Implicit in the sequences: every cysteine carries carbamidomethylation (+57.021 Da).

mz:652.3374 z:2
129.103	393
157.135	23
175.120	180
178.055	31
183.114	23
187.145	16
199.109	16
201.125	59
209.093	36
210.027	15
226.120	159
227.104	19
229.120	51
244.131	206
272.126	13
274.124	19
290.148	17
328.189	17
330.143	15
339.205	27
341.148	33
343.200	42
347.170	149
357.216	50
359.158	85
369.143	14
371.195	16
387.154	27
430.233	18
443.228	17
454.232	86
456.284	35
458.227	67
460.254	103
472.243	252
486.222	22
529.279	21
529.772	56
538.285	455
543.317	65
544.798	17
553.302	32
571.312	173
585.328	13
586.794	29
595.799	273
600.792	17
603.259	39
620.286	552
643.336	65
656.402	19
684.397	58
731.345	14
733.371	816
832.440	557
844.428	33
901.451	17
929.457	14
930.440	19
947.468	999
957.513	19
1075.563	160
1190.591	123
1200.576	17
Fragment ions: y1 at 175.120; a2 at 201.125; b2 at 229.120; int DK at 244.131; int IC at 274.124; y2 at 290.148; int DVI at 328.189; y3-NH3 at 330.143; b3-H2O at 339.205; int KDV at 343.200; y3 at 347.170; b3 at 357.216; int DKD at 359.158; y4-NH3 at 443.228; b4-H2O at 454.232; int KDVI at 456.284; int DKDV at 458.227; y4 at 460.254; b4 at 472.243; y9-H2O++ at 529.279; y9-NH3++ at 529.772; y9++ at 538.285; a5 at 543.317; b5-H2O at 553.302; b5 at 571.312; y10-H2O++ at 586.794; y10++ at 595.799; y5-NH3 at 603.259; y5 at 620.286; prec-H2O++ at 643.336; a6 at 656.402; b6 at 684.397; y6 at 733.371; y7 at 832.440; b7 at 844.428; y8-H2O at 929.457; y8-NH3 at 930.440; y8 at 947.468; b8 at 957.513; y9 at 1075.563; y10 at 1190.591
Leading candidate: IDKDVICIGDR - 99%
Mods: only the fixed ones; Calculated mass: 1302.6602 Da; Matched intensity: 86%

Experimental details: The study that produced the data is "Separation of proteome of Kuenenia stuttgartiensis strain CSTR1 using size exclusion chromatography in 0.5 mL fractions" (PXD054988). Sample organism: Candidatus Kuenenia stuttgartensis. Experimental condition: run type: fraction series; strain: CSTR1; material: cell extract; extract: size exclusion fraction F3 (0.5 mL); fraction: F3. Enzymatic digestion was performed using trypsin. MS/MS on Orbitrap Fusion, fragmentation by HCD.